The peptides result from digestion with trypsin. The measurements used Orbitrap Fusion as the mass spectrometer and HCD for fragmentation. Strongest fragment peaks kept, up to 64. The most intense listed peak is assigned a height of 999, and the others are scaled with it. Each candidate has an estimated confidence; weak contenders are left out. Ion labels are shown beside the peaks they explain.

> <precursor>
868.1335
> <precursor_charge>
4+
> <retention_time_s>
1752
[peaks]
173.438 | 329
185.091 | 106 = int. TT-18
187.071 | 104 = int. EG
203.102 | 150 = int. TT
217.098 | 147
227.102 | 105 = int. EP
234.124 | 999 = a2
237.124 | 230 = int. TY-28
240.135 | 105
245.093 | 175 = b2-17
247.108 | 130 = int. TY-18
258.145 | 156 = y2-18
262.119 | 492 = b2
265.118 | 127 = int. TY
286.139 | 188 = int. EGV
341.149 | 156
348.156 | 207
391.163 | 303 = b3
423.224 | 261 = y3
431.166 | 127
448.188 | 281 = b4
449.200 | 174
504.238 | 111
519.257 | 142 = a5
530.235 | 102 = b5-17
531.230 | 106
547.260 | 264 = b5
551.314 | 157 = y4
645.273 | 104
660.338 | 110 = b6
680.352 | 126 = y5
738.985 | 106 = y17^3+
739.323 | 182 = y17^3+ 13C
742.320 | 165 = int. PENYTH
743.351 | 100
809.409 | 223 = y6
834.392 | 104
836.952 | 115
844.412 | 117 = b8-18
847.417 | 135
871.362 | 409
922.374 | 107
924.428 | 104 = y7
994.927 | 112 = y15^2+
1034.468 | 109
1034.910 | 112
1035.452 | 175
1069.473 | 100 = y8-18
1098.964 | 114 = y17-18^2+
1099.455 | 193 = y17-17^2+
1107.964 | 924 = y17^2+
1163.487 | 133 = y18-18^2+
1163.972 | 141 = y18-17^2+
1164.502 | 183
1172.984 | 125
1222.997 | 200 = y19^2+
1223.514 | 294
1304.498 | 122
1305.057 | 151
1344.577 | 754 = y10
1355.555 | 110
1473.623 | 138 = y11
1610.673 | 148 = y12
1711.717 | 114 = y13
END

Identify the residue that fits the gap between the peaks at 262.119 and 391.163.
The spacing comes out at 129.044. That corresponds to glutamate (E), residue mass 129.043.

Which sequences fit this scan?
NFEGVITTYTEPENYTHEPC[Carbamidomethyl]YDEEKFEK, probability 0.99

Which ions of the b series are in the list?
b2, b3, b4, b5 and b6.